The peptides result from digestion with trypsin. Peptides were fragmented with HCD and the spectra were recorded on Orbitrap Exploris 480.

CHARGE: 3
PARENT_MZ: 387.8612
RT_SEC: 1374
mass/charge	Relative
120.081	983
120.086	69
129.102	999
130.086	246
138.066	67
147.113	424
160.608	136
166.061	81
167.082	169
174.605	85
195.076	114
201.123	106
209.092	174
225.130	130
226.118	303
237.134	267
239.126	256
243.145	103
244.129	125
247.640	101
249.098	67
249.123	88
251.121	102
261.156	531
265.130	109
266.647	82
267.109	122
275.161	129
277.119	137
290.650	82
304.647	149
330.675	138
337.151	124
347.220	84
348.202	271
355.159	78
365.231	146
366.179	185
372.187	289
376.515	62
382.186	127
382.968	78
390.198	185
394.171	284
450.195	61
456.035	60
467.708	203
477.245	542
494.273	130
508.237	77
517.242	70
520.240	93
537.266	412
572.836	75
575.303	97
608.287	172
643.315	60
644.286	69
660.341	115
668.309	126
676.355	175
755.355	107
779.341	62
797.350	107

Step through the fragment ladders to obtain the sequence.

Converting the precursor at m/z 387.8612 (3+) to neutral mass gives 1160.562 Da.

y series, C-terminal residue first, counted from water plus a proton (19.018):
y1 147.113: +128.095 = K
y2 261.156: +114.043 = N
y3 390.198: +129.042 = E
y4 537.266: +147.068 = F
y5 668.309: +131.043 = M
y6 797.350: +129.041 = E
MH+ exceeds the last y ion by 364.22, corresponding to a gap, not read here

From the N-terminus, the b series, with one proton (1.007) as its origin:
b? 365.231: +364.224 = a gap, not read here
b? 494.273: +129.042 = E

From these steps alone: <364.224>EMFENK.

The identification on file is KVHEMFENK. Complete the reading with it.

The gap of 364.224 is KVH, calculated 364.222.
The peptide's calculated mass is 1160.565 Da.

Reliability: 99%
Fragment ions: y1 +K (147.113) | y2 +N (261.156) | y3 +E (390.198) | y4 +F (537.266) | y5 +M (668.309) | y6 +E (797.350) | y7²⁺ +H (467.708) | y8²⁺ +V (517.242) | b3 +KVH (365.231) | b4 +E (494.273) | b4²⁺ (247.640) | b8²⁺ (508.237) | y1-H2O (129.102) | y1-NH3 (130.086) | y2-H2O (243.145) | y2-NH3 (244.129) | y3-H2O (372.187) | y4-NH3 (520.240) | y6-H2O (779.341) | b3-H2O (347.220) | b3-NH3 (348.202) | b3-NH3²⁺ (174.605) | b4-NH3 (477.245) | b4-NH3²⁺ (239.126) | b5-NH3 (608.287) | b5-NH3²⁺ (304.647) | b6-NH3 (755.355) | prec-NH3³⁺ (382.186) | int VH (237.134) | int HE-H2O (249.098) | int FE-CO (249.123) | int HE (267.109) | int FE (277.119) | int VHE (366.179) | Imm-F (120.081)